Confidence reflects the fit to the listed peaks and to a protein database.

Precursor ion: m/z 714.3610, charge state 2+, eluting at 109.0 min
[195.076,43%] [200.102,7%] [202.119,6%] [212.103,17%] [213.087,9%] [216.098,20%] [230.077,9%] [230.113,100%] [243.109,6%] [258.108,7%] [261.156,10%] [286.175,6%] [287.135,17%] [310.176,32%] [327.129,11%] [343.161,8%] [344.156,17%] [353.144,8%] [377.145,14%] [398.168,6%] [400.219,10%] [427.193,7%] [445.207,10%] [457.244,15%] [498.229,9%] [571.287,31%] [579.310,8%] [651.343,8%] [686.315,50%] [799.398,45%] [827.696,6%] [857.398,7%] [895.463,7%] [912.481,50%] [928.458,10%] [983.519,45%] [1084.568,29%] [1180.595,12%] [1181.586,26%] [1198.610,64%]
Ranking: {"TQNTALIDNFYK": "very strong"}
Monoisotopic mass: 1426.7092 Da
Error: -1.3 ppm
Matched intensity: 85%
Bond coverage: 9 of 11
From protein: Uncharacterized protein (CT0213, Q8KFV7)
Location: 337-348
Taxon: Chlorobaculum tepidum
Order taken from the database: T1-Q2, Y11-K12
Explained peaks:
[195.076,43%] [n/a] [200.102,7%] [n/a] [202.119,6%] [a2] [212.103,17%] [b2-H2O] [213.087,9%] [b2-NH3] [216.098,20%] [int. NT] [230.077,9%] [int. DN] [230.113,100%] [b2] [243.109,6%] [int. QN] [258.108,7%] [n/a] [261.156,10%] [n/a] [286.175,6%] [int. TAL] [287.135,17%] [int. NTA] [310.176,32%] [y2] [327.129,11%] [b3-NH3] [343.161,8%] [int. IDN] [344.156,17%] [b3] [353.144,8%] [n/a] [377.145,14%] [int. DNF] [398.168,6%] [n/a] [400.219,10%] [int. NTAL] [427.193,7%] [b4-H2O] [445.207,10%] [b4] [457.244,15%] [y3] [498.229,9%] [b5-H2O] [571.287,31%] [y4] [579.310,8%] [n/a] [651.343,8%] [n/a] [686.315,50%] [y5] [799.398,45%] [y6] [827.696,6%] [n/a] [857.398,7%] [n/a] [895.463,7%] [y7-NH3] [912.481,50%] [y7] [928.458,10%] [n/a] [983.519,45%] [y8] [1084.568,29%] [y9] [1180.595,12%] [y10-H2O] [1181.586,26%] [y10-NH3] [1198.610,64%] [y10]

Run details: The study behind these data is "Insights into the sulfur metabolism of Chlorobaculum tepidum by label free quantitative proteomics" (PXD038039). Derived from Chlorobaculum tepidum TLS. Sample conditions: material: whole cell lysate; time: 20 hours post incubation. Proteins were cut into peptides with trypsin. Fragmentation mode: HCD.